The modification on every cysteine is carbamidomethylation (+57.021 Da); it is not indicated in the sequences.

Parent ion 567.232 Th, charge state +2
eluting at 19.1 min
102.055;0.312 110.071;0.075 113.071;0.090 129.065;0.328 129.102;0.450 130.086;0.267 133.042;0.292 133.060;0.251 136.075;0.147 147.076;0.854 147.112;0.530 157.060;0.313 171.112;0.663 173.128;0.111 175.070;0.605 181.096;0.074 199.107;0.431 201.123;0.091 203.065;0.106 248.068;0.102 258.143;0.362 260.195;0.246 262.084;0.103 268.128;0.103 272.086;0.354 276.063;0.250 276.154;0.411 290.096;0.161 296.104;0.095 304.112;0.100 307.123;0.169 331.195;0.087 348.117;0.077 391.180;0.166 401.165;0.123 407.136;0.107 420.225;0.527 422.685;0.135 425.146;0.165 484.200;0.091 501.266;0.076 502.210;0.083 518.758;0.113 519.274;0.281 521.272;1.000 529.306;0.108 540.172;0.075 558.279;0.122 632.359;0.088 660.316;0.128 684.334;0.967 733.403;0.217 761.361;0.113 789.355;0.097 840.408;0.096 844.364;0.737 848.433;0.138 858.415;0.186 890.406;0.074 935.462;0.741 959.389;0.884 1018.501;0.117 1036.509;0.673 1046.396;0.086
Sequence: SSDCYTCLK, probability 99%
Theoretical neutral mass: 1132.4529 Da | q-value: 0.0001 | Peptide ends: one end was not made by the enzyme | Order not shown by the fragments: none
Ions assigned: y1 147.11, y2 260.20, y3 420.23, y4 521.27, y5 684.33, y6 844.36, y6++ 422.69, y7 959.39, b2 175.07, b3 290.10, y1-H2O 129.10, y1-NH3 130.09, b2-H2O 157.06, b3-H2O 272.09, a2 147.08, int. SD 203.07, int. DC-CO 248.07, int. TC 262.08, int. DC 276.06, int. CYT-H2O 407.14, int. CYT 425.15, int. DCYT 540.17, C(cam) immonium 133.04, Y immonium 136.08

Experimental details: Species of origin: Actinia fragacea. Digestion: trypsin. These are HCD spectra acquired on Q Exactive HF.